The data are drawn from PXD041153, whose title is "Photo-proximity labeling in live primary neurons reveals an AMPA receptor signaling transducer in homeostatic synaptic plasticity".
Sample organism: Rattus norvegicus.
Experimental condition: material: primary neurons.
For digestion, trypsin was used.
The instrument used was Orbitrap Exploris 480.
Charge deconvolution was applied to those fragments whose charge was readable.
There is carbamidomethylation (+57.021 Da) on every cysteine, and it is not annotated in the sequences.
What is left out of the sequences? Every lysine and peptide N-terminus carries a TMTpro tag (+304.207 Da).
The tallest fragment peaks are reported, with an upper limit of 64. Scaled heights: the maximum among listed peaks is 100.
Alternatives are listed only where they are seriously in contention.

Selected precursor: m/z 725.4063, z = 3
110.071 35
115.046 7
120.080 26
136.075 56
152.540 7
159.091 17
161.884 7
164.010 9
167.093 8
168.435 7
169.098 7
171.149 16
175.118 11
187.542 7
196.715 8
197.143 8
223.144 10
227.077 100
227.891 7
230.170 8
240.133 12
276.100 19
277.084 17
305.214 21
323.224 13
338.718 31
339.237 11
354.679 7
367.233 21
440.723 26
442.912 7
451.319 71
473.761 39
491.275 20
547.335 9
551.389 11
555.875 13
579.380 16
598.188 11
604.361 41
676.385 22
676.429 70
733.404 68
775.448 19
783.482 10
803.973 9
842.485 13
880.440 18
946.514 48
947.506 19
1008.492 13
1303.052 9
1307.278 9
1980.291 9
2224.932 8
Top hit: ELEVNGIEFYPQK, probability 0.99
Modifications: only the fixed ones
Elemental formula: C88[13C]14H158N18[15N]4O29
Monoisotopic mass: 2173.1916 Da
Precursor error: +2.5 ppm
Matched intensity: 35%
Precursor neutral mass: 2173.197 Da
Identified fragments: {"immonium F": 120.080, "immonium Y": 136.075, "whole tag": 305.214, "y3^2": 338.718, "y1": 451.319, "b2": 547.335, "y2": 579.380, "b3": 676.385, "y3": 676.429, "b4": 775.448, "b6": 946.514}